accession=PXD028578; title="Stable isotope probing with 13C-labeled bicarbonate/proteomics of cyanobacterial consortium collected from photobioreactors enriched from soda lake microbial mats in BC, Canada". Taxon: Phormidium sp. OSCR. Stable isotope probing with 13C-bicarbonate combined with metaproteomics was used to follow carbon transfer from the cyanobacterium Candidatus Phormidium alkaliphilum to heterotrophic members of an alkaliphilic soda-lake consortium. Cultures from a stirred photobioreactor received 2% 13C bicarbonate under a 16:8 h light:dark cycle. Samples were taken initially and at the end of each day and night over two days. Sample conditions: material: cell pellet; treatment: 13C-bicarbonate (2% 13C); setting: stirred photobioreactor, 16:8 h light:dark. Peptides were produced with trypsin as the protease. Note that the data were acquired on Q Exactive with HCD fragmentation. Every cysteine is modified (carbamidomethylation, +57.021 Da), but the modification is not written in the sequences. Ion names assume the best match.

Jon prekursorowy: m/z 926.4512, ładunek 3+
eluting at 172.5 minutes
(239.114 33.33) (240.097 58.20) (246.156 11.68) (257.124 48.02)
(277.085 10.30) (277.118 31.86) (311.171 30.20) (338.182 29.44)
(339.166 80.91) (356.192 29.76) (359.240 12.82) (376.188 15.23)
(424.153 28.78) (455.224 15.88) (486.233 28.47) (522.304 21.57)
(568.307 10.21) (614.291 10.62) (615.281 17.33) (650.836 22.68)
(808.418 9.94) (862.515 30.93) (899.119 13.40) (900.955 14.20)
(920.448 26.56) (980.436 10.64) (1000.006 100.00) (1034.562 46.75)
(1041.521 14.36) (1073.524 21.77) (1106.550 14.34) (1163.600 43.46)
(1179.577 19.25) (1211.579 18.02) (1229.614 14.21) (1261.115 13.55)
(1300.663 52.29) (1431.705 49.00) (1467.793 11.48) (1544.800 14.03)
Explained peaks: 1000.006 is y19(2+), 339.166 is b3-NH3, 240.097 is b2-NH3, 1300.663 is y11, 1431.705 is y12, 257.124 is b2, 1034.562 is y9, 1163.600 is y10, 239.114 is b2-H2O, 277.118 is internal FE, 862.515 is y7, 356.192 is b3, 338.182 is b3-H2O, 424.153 is internal FEM[Oxidation], 486.233 is b4-NH3, 920.448 is prec-H2O(3+), 650.836 is y11(2+), 1073.524 is y20(2+), 522.304 is y4, 1179.577 is y22-CH4SO(2+), 1211.579 is y22(2+), 615.281 is b5-NH3, 455.224 is internal PTGGAA, 376.188 is internal VFE, 1041.521 is y20-CH4SO(2+), 900.955 is y17(2+), 1544.800 is y13, 1261.115 is y23(2+), 359.240 is y3, 246.156 is y2, 614.291 is b5-H2O, 277.085 is internal EM[Oxidation], 808.418 is y14(2+)
Proposed sequence: QQVFEM[Oxidation]PTGGAAIMHEGDNLLYLAR, almost certain
Modified residues: oxidation on M6
Error: +0.2 ppm
Share of listed intensity explained: 90%
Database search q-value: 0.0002